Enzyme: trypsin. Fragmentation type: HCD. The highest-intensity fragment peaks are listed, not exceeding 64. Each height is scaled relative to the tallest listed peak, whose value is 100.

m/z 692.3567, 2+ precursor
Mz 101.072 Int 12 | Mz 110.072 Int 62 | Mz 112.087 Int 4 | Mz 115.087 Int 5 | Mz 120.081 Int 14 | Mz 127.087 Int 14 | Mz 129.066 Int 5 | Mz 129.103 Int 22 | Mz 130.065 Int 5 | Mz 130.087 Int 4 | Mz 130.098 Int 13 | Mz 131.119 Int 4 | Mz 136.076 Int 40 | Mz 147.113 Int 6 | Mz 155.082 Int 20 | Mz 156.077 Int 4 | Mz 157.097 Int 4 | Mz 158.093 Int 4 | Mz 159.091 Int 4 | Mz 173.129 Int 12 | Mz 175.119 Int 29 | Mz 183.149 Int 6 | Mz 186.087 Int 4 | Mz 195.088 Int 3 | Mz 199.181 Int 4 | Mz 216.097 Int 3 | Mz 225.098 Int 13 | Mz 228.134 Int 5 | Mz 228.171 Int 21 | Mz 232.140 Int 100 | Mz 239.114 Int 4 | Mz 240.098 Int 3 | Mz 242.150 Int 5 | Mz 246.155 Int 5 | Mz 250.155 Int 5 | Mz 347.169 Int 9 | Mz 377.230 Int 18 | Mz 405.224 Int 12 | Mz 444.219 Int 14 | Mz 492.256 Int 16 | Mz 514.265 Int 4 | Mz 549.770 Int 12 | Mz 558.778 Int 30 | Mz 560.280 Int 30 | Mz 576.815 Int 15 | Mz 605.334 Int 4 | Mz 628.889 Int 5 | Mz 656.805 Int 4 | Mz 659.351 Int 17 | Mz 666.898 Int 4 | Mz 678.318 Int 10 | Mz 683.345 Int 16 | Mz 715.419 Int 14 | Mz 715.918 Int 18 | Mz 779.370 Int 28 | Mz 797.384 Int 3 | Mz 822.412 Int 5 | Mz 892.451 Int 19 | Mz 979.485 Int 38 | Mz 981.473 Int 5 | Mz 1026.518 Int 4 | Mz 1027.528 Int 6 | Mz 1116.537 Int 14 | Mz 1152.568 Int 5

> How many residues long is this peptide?
It has 13 residues.

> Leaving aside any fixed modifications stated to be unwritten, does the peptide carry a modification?
The answer is yes: deamidation on N11.

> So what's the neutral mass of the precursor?
1382.699 Da, which is the difference m/z − 1.00728 multiplied by 2.

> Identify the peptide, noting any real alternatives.
- GPIHSLTFSPN(+0.98)GR - 99%

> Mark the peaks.
ion	m/z
y_2	232.140
immonium H	110.072
y_9	979.485
y_10^2	558.778
y_1	175.119
y_7	779.370
b_2	155.082
y_8	892.451
a_4	377.230
b_5	492.256
p-H2O^2	683.345
y_4	444.219
immonium F	120.081
a_2	127.087
y_10	1116.537
int. HS	225.098
b_4	405.224
y_10-H2O^2	549.770
y_6	678.318
y_3	347.169
b_3-H2O	250.155
b_11	1152.568
immonium R-NH3	112.087
b_6	605.334
y_1-NH3	158.093

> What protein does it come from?
Transcription initiation factor TFIID subunit 5 (TAF5, Q15542), residues 670 to 682.